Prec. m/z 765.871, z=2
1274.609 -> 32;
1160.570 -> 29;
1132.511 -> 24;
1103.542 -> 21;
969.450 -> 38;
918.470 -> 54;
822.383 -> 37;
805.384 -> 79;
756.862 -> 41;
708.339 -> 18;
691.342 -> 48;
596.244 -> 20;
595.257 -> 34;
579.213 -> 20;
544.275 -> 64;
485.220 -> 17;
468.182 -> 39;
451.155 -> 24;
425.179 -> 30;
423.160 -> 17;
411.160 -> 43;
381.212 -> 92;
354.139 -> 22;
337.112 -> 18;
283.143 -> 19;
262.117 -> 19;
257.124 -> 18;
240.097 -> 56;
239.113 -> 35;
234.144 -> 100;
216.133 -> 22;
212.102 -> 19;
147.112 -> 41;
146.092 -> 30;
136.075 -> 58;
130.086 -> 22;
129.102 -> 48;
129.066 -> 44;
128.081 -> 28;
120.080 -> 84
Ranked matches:
- QQNGGQINFYFSK (confident, 99%)
Mods: none; Chemical formula: C69H99N19O21; Share of listed intensity explained: 84%; Bond coverage: 10 of 12; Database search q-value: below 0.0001; Protein match: Microtubule-associated protein futsch,Electromotor neuron-associated protein 2 (MEDL_48354, A0A8S3TQ29); Residues: 157-169; Measured neutral mass: 1529.727 Da
Labelled peaks: 234.14 [y(2)], 381.21 [y(3)], 120.08 [immonium F], 805.38 [y(6)], 544.28 [y(4)], 136.08 [immonium Y], 240.10 [b(2)-NH3], 918.47 [y(7)], 691.34 [y(5)], 129.10 [y(1)-H2O], 411.16 [b(4)-NH3], 147.11 [y(1)], 756.86 [precursor-H2O 2+], 468.18 [b(5)-NH3], 969.45 [b(9)-H2O], 822.38 [b(8)-H2O], 239.11 [b(2)-H2O], 595.26 [b(6)-H2O], 1274.61 [y(11)], 425.18 [internal NFY], 1160.57 [y(10)], 1132.51 [b(10)-H2O], 354.14 [b(3)-NH3], 130.09 [y(1)-NH3], 216.13 [y(2)-H2O], 1103.54 [y(9)], 596.24 [b(6)-NH3], 262.12 [internal NF], 257.12 [b(2)], 708.34 [b(7)-H2O]

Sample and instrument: Sample from Mytilus edulis. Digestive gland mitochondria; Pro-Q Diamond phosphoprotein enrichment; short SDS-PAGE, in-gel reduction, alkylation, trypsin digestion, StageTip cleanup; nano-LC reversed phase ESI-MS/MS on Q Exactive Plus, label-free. Sample conditions: material: digestive gland mitochondria; extract: phosphoprotein enrichment; treatment: hypoxia-reoxygenation (10 min anoxia, 15 min reoxygenation). Proteolysis: trypsin.